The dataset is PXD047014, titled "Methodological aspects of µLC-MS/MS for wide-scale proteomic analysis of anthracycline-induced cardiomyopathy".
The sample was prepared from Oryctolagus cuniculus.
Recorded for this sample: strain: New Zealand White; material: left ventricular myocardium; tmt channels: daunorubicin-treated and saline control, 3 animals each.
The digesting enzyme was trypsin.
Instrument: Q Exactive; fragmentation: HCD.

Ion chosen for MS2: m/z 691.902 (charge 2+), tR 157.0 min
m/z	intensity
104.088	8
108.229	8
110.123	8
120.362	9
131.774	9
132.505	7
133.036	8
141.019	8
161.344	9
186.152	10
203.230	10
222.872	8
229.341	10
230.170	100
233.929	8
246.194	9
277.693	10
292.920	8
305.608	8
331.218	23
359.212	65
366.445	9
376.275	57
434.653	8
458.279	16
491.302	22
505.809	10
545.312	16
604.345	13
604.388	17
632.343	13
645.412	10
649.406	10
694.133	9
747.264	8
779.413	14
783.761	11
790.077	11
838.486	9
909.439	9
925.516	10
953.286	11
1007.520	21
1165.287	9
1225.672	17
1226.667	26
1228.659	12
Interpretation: [TMT6plex]-EVSSFIDK[TMT6plex] - 0.99
Monoisotopic mass: 1381.7859 Da | Matched intensity: 55% | Bond coverage: 7 of 7 | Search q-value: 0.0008 | Species: Oryctolagus cuniculus | Residues whose order the peaks leave open: none
Fragment matches:
- 376.275: y1+
- 491.302: y2+
- 604.388: y3+
- 838.486: y5+
- 925.516: y6+
- 359.212: b1+
- 458.279: b2+
- 545.312: b3+
- 632.343: b4+
- 779.413: b5+
- 1007.520: b7+
- 331.218: a1+
- 604.345: a4+
- 230.170: cleaved tag